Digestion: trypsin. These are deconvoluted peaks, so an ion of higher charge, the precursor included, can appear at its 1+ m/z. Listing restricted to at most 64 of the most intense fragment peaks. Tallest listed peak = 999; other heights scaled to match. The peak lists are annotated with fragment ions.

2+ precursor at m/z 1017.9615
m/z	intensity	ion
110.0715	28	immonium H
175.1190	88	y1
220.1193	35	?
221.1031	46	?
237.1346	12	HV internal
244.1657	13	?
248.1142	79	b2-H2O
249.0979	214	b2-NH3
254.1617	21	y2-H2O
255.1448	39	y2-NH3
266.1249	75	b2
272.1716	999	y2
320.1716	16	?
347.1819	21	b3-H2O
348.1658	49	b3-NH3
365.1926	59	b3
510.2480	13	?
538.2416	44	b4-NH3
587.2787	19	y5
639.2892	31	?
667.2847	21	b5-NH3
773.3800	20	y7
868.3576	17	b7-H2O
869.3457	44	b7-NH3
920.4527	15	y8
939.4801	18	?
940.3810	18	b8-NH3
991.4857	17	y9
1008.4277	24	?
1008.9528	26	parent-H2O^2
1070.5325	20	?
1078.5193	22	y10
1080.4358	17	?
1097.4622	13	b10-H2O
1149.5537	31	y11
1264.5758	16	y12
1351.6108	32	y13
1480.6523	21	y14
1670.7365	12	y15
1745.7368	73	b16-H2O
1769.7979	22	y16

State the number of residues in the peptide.
18 residues.

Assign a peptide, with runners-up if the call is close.
QHVW[Trp->Kynurenin]ESDASAFSVAEDPR
Probability: 0.90
Alternatives: none

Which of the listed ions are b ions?
b2 and b3.

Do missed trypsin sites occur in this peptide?
None.

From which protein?
Endoplasmin (LOC118262141, A0A9R0EES5, Spodoptera frugiperda), residues 224 to 241 (not unique: other genes encoding it, 2).